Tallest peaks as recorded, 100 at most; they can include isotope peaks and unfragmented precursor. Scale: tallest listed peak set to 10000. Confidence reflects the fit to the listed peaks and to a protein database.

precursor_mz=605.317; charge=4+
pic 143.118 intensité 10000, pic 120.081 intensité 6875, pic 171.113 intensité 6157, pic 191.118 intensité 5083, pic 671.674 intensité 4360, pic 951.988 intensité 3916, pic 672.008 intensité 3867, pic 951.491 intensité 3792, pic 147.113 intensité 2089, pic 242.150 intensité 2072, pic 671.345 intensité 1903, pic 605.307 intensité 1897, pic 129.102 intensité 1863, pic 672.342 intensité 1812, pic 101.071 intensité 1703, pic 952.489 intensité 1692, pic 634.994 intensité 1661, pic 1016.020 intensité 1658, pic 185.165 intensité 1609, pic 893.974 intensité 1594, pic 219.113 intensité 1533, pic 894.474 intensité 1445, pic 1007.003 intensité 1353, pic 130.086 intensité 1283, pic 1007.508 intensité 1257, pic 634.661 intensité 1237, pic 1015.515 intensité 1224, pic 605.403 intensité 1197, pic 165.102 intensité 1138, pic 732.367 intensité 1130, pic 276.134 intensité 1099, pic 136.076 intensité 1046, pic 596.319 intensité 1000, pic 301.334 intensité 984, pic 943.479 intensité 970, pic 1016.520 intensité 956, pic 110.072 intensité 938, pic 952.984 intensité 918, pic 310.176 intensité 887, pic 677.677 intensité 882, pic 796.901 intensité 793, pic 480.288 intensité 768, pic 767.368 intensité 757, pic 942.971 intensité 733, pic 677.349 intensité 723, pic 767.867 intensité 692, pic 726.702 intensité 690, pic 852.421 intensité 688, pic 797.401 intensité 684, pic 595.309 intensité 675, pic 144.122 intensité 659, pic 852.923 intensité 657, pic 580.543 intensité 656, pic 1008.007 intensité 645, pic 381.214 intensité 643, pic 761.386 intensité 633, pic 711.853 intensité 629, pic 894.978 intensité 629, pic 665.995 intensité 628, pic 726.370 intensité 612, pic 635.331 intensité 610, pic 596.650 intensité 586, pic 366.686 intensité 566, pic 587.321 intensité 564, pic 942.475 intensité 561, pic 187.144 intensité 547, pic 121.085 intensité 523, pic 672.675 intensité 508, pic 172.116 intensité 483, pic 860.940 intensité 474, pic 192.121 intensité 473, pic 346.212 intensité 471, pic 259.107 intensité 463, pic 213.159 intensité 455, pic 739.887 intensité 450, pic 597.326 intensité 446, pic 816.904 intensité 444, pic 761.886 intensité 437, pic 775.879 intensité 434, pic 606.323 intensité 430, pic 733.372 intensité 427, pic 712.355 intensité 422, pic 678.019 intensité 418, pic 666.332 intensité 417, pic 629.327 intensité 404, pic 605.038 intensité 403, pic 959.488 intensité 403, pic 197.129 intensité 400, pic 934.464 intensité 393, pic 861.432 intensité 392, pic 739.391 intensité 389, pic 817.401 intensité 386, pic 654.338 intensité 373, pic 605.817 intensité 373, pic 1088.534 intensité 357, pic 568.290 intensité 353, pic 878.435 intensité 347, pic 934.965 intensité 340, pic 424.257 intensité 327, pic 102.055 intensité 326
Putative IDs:
1. AVAFQN(deam)SQTRIIENLHDVAYK	98%
Formula: C107H168N30O34
Monoisotopic mass: 2417.2339 Da
Bond coverage: 12 of 20
Protein match: Cytochrome b-c1 complex subunit 2, mitochondrial (Uqcrc2, Q9DB77)
Position in protein: 163-183
Order not shown by the fragments: A1-V2, S7-I12, N14-L15, D17-V18
Peak identities: 147.113 is y1 | 310.176 is y2 | 381.214 is y3 | 595.309 is y5 | 732.367 is y6 | 366.686 is y6 2+ | 959.488 is y8 | 1088.534 is y9 | 893.974 is y15 2+ | 596.319 is y15 3+ | 951.491 is y16 2+ | 634.661 is y16 3+ | 1015.515 is y17 2+ | 677.349 is y17 3+ | 726.370 is y18 3+ | 171.113 is b2 | 242.150 is b3 | 129.102 is y1-H2O | 130.086 is y1-NH3 | 942.475 is y8-NH3 | 942.971 is y16-NH3 2+ | 1007.003 is y17-NH3 2+ | 143.118 is a2 | 191.118 is internal-AF-CO | 219.113 is internal-AF | 276.134 is internal-FQ | 101.071 is imm. Q | 102.055 is imm. E | 110.072 is imm. H | 120.081 is imm. F | 136.076 is imm. Y | 121.085 is imm. F M+1 | 144.122 is a2 M+1 | 172.116 is b2 M+1 | 192.121 is internal-AF-CO M+1 | 596.650 is y15 3+ M+1 | 634.994 is y16 3+ M+1 | 635.331 is y16 3+ M+2 | 677.677 is y17 3+ M+1 | 726.702 is y18 3+ M+1 | 733.372 is y6 M+1 | 894.474 is y15 2+ M+1 | 894.978 is y15 2+ M+2 | 943.479 is y16-NH3 2+ M+1 | 951.988 is y16 2+ M+1 | 952.489 is y16 2+ M+2 | 952.984 is y16 2+ M+3 | 1007.508 is y17-NH3 2+ M+1 | 1008.007 is y17-NH3 2+ M+2 | 1016.020 is y17 2+ M+1 | 1016.520 is y17 2+ M+2

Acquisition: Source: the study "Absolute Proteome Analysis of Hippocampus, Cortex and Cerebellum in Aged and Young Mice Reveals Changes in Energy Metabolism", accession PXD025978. The biological source of the sample is Mus musculus. Recorded for this sample: strain: C57BL/10J; extract: SDS lysate, MED FASP LysC and trypsin digest. Proteins were proteolysed with trypsin. The spectra come from Q Exactive HF, and fragmentation was by HCD.